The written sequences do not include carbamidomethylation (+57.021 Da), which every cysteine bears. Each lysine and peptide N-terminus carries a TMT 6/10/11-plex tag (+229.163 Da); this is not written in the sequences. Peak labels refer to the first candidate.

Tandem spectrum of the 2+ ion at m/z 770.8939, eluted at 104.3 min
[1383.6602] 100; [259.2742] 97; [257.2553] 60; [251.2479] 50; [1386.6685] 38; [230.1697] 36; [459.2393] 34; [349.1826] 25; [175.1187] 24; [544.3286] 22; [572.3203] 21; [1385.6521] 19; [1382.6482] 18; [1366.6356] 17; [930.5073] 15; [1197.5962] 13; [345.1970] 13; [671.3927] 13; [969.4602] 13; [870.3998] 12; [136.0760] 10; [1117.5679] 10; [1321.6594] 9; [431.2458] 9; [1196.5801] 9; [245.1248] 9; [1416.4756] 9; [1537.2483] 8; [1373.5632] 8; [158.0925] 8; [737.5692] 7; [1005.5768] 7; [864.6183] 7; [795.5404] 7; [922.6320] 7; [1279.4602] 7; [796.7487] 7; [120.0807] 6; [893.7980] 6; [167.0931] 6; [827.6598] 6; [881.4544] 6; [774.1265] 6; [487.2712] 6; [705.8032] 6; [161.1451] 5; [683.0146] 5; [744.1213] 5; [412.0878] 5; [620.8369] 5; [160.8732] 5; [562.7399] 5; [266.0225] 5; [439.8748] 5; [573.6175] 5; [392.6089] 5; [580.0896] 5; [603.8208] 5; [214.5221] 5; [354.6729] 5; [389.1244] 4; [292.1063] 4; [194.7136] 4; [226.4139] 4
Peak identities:
mz,ion
230.1697,whole tag
459.2393,b2
349.1826,y3
175.1187,y1
544.3286,a3
572.3203,b3
930.5073,b7
345.1970,b1
671.3927,b4
969.4602,y9
870.3998,y8
431.2458,a2
1196.5801,y11
245.1248,y2-NH3
158.0925,y1-NH3
120.0807,imm(F)
Likeliest peptide: DNIVTTGFDSSR, 99%
Precursor error: +0.0 ppm
Explained intensity: 29%
Species: Mytilus galloprovincialis
Neutral mass: 1539.773 Da

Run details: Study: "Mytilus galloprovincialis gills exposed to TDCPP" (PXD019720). Origin (species): Mytilus galloprovincialis. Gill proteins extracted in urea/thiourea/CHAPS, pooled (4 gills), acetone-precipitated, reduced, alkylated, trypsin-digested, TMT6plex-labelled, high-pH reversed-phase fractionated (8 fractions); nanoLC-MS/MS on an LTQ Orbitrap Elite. Digestion was done with trypsin. The mass spectrometer was LTQ Orbitrap Elite.